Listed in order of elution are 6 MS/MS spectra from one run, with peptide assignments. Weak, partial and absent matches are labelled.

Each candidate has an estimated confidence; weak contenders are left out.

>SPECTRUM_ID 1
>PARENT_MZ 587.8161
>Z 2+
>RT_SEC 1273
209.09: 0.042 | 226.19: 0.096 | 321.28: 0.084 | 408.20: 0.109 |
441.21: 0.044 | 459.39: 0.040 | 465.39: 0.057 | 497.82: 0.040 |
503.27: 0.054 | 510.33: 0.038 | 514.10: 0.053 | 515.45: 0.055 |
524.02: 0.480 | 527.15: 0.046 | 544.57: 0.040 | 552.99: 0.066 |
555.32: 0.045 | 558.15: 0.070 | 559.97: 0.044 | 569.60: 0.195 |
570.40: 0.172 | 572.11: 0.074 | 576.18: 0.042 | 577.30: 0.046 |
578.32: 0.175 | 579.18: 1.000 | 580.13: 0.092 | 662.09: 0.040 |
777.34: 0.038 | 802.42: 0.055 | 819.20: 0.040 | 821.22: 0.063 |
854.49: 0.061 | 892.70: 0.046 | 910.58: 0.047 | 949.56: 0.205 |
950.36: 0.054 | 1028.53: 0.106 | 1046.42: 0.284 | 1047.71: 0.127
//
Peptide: QPGASVKVSC(pam)K, probability 0.75
Ions assigned:
mz,ion
321.28,y2
408.20,y3
949.56,y9
1046.42,y10
524.02,y10 2+
226.19,b2
441.21,b5
854.49,b9
1028.53,b10
209.09,b2-NH3
579.18,precursor-H2O 2+
950.36,y9 isotope

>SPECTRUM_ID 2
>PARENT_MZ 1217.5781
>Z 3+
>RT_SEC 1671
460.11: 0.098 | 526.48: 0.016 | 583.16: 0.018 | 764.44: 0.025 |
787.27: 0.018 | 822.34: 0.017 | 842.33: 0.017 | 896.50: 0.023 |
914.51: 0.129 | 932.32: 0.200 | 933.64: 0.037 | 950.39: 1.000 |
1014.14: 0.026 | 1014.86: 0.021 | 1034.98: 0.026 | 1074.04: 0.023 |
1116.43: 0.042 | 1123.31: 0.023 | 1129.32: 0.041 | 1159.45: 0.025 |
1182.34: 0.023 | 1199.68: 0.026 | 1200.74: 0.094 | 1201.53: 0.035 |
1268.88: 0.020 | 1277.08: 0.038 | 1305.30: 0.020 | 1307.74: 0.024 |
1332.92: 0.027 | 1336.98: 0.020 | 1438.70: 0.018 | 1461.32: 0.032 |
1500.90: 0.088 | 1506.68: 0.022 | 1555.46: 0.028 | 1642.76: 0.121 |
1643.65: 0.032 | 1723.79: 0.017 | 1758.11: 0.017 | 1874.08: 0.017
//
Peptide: EFQEEM(ox)AALKENLLEDDKEPC(cam)C(cam)LPQWSVPK at M+1, probability 0.25; or MTNFSFGGVYQEC(cam)TQLSGNRDVLLC(cam)QKLEQK, probability 0.10
Ions assigned, assuming the first:
mz,ion
1500.90,y12
896.50,b15 2+
1268.88,b21 2+

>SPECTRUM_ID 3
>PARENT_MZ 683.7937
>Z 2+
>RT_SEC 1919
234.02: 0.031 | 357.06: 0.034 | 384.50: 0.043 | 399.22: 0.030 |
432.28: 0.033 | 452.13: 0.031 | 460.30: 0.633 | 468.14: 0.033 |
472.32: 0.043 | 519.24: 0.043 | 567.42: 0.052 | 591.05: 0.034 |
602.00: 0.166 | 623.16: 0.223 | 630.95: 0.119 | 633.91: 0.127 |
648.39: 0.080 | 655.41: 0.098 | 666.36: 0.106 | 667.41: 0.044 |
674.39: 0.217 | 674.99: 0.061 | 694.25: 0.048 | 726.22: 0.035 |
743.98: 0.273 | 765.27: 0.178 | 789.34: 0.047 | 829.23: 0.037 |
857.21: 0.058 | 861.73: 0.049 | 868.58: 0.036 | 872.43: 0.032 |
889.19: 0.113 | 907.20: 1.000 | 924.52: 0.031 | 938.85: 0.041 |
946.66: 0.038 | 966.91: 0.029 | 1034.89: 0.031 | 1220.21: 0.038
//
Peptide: TFTC(triox)TAAYPESK, probability 0.85
Ions assigned:
mz,ion
234.02,y2
460.30,y4
623.16,y5
694.25,y6
765.27,y7
602.00,b5
743.98,b7
907.20,b8
1220.21,b11
726.22,b7-H2O
889.19,b8-H2O
674.39,precursor-H2O 2+

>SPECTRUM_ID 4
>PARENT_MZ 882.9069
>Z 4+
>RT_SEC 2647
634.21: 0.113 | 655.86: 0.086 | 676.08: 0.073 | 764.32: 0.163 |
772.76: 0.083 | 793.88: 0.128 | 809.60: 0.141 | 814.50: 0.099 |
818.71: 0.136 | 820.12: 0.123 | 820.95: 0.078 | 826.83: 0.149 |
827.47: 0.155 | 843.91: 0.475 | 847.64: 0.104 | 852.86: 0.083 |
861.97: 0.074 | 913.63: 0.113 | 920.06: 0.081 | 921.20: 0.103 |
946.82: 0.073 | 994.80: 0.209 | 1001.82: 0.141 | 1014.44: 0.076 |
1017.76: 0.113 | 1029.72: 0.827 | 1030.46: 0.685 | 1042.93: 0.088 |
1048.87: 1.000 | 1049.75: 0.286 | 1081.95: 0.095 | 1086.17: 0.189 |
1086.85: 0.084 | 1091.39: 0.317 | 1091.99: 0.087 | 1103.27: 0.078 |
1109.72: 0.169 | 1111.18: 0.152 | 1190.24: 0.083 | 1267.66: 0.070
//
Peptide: SAVQGPPERDLC(cam)GC(pam)YSVSSVLPGC(cam)AEPWNHGK, probability 0.35
Ions assigned:
mz,ion
820.12,y15 2+
994.80,y18 2+
1190.24,y21 2+
793.88,y21 3+
1029.72,y27 3+
1048.87,y28 3+
1091.39,y29 3+
655.86,b12 2+
852.86,b15 2+

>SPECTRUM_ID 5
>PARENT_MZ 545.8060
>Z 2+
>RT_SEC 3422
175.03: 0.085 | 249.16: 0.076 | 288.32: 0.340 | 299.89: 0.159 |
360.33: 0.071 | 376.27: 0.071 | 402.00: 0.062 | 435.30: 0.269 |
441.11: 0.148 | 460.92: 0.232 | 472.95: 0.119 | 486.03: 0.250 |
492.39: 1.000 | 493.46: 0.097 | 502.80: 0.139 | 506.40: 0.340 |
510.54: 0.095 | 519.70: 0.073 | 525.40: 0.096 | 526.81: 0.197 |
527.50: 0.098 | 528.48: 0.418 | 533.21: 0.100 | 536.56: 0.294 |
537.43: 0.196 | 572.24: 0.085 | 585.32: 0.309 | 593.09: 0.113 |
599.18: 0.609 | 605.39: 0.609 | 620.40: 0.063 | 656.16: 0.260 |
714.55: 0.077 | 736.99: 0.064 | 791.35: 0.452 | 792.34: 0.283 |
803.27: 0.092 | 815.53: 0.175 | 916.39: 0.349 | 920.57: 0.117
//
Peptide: unidentified

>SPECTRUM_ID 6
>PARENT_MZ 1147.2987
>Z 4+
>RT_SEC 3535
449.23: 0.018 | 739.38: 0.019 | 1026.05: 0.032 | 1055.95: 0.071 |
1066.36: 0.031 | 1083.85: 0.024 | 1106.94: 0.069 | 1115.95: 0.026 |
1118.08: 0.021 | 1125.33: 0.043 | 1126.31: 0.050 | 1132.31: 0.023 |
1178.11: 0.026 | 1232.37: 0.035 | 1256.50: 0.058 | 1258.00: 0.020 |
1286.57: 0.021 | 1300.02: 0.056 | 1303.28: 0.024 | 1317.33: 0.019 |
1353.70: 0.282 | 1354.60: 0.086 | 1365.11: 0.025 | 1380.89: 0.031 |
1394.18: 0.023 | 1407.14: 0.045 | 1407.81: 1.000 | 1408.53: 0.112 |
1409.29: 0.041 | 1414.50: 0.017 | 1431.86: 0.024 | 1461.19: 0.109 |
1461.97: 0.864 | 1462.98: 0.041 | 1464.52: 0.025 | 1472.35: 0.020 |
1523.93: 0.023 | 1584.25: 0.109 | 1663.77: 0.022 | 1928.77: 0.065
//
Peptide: no peptide assigned

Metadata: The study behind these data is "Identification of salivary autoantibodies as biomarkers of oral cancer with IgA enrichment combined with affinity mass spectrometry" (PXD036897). The sample was obtained from Homo sapiens. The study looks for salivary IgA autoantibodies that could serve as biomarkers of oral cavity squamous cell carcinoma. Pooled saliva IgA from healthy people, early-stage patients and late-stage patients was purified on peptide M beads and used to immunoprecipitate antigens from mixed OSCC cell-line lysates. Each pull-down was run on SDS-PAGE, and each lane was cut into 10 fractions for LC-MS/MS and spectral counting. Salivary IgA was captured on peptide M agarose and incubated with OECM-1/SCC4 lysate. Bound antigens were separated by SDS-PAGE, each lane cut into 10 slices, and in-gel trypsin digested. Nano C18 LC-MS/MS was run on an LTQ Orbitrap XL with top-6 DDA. Proteins were cut into peptides with trypsin. Fragmentation was carried out by CID, with LTQ Orbitrap XL as the instrument. The fragment scans are low resolution (about ±0.5 m/z).